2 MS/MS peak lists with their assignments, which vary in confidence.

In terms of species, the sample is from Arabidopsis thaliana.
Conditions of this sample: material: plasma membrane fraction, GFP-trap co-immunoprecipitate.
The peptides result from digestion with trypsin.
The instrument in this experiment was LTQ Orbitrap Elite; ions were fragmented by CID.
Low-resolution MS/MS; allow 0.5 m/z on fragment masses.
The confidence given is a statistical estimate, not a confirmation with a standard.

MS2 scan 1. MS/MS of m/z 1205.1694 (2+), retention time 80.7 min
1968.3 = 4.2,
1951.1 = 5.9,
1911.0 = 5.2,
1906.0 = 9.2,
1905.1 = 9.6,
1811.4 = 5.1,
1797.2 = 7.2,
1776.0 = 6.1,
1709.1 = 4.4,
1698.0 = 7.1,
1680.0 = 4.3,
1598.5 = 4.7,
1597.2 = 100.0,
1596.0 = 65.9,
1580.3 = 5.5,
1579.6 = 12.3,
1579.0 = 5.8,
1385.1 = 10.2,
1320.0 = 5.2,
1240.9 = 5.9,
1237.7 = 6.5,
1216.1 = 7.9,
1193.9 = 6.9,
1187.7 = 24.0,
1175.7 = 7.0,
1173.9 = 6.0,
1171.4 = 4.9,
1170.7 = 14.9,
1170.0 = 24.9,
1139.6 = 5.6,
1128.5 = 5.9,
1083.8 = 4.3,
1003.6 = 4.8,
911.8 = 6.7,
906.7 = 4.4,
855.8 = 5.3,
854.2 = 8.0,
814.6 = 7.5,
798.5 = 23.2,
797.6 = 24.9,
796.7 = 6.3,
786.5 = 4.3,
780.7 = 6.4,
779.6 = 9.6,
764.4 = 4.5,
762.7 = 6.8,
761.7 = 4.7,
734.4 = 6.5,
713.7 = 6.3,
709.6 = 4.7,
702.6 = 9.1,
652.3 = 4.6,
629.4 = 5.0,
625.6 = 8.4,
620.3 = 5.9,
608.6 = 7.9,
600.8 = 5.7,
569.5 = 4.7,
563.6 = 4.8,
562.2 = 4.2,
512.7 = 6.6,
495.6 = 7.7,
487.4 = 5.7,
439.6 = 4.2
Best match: NSQLGNSIPDTISNIAALLQVLK
Reliability: highly likely
Precursor mass error: -1.3 ppm
Intensity explained: 31%
Annotation: 1596.0 y15, 1170.0 y11, 797.6 b8-NH3, 1905.1 b19-H2O, 1906.0 b19-H2O 13C, 814.6 b8, 911.8 b9, 796.7 b8-H2O, 713.7 y6, 1240.9 b12, 1579.0 y15-NH3, 487.4 y4, 855.8 y8, 1709.1 y16, 1680.0 b17-NH3, 786.5 a8

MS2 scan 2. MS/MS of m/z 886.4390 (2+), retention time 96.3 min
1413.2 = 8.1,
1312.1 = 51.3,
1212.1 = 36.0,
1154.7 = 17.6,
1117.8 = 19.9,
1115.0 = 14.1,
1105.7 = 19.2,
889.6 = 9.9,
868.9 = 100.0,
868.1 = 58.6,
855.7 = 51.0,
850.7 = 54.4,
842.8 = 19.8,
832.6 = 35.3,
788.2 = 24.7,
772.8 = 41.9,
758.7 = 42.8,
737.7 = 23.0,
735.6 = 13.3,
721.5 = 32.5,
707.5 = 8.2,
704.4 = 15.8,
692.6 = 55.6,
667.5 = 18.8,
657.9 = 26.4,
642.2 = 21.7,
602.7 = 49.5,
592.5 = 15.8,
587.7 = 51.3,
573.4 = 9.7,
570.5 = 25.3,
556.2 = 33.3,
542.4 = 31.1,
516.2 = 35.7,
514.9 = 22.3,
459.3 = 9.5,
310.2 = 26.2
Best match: unassigned